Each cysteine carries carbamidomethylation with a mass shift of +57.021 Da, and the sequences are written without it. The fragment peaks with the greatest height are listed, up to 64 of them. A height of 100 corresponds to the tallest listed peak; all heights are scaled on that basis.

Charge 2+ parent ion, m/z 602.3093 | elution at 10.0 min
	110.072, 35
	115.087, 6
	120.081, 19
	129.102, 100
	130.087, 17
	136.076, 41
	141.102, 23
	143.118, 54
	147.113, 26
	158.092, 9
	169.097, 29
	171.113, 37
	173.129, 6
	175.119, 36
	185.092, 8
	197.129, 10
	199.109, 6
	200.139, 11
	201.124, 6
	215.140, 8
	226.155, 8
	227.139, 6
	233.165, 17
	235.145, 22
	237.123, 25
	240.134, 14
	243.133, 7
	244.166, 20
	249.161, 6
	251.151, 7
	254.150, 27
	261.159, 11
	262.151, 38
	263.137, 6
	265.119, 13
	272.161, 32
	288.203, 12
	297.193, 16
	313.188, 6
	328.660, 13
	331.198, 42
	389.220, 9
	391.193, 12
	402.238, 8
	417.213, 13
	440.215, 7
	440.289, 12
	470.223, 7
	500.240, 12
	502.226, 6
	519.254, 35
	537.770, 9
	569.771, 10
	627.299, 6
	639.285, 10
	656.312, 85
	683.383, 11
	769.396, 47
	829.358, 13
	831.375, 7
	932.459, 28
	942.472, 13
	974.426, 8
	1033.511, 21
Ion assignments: 175.12 [y(1)]; 262.15 [y(2)]; 391.19 [y(3)]; 519.25 [y(4)]; 656.31 [y(5)]; 328.66 [y(5)++]; 769.40 [y(6)]; 932.46 [y(7)]; 1033.51 [y(8)]; 171.11 [b(2)]; 272.16 [b(3)]; 942.47 [b(8)]; 158.09 [y(1)-NH3]; 502.23 [y(4)-NH3]; 639.29 [y(5)-NH3]; 254.15 [b(3)-H2O]; 417.21 [b(4)-H2O]; 143.12 [a(2)]; 244.17 [a(3)]; 197.13 [int LT-H2O]; 215.14 [int LT]; 237.12 [int TY-CO]; 251.15 [int LH]; 265.12 [int TY]; 110.07 [Imm-H]; 136.08 [Imm-Y]
Interpretation: GLTYLHQESR (near certain)
PTMs: none | Elemental formula: C52H82N16O17 | Calculated monoisotopic mass: 1202.6044 Da | Precursor error: -0.3 ppm | Observed mass: 1202.604 Da

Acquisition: Digestion of the proteins employed trypsin. Which instrument? Q Exactive.